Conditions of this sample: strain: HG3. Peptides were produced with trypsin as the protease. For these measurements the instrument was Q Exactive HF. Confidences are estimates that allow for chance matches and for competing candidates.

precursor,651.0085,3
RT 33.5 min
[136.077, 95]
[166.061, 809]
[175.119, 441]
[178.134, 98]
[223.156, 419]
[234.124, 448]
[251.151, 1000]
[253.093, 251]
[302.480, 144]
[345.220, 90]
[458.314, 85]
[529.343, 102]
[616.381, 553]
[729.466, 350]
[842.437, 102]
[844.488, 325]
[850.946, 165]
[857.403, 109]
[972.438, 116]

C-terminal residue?
R = arginine.

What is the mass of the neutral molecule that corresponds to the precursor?
Take the m/z, subtract 1.00728, multiply what remains by 3, and you get 1950.004 Da.

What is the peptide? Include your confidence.
IHDEVRGYHDISAIVAR
Estimated probability: 0.99

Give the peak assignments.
{"251.151": "b2", "616.381": "y6", "175.119": "y1", "223.156": "a2", "729.466": "y7", "844.488": "y8", "253.093": "internal HD", "850.946": "y15++", "842.437": "y15-NH3++", "529.343": "y5", "136.077": "imm Y", "345.220": "y3", "458.314": "y4"}

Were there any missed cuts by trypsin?
1 in total, after R6.

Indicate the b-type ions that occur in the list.
b2.

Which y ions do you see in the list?
y1, y3, y4, y5, y6, y7, y8 and y15.

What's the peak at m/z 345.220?
The ion observed at m/z 345.220 is y3. It represents the last 3 residues (VAR), charge 1+.